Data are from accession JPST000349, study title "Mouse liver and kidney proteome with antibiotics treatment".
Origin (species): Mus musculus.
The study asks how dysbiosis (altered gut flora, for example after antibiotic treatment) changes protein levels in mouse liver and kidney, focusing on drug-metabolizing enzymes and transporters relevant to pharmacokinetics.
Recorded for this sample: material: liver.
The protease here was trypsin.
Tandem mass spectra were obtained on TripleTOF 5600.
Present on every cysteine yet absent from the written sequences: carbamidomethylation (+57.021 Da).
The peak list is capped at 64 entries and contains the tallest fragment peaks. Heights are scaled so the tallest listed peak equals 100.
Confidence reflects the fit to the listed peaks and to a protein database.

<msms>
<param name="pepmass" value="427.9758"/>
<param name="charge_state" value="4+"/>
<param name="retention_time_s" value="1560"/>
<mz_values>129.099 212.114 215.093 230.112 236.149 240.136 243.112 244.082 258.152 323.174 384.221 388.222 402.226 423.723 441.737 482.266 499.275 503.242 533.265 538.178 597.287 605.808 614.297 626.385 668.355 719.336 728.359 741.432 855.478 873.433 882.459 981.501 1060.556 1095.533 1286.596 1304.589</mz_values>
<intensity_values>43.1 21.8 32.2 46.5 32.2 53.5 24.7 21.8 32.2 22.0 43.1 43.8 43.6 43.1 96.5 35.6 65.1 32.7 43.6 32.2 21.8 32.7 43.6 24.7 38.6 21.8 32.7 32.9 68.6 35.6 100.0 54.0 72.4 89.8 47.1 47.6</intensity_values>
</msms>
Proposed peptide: KELQDNVDVTKYEK, probability 90%
Theoretical neutral mass: 1707.8679 Da | Precursor error: +3.6 ppm | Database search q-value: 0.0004 | From protein: Solute carrier organic anion transporter family member 1A1 (Slco1a1, Q9QXZ6) | Location: 273-286 | Organism: Mus musculus | Precursor neutral mass: 1707.874 Da | Residues the ladder does not order: K1-Q4, D5-N6, T10-K14
Peaks accounted for: 240.136 b2-H2O, 384.221 y6²⁺, 423.723 parent-NH3⁴⁺, 441.737 y7²⁺, 482.266 b4-NH3, 597.287 b5-NH3, 605.808 y10²⁺, 668.355 y5, 728.359 b6, 882.459 y7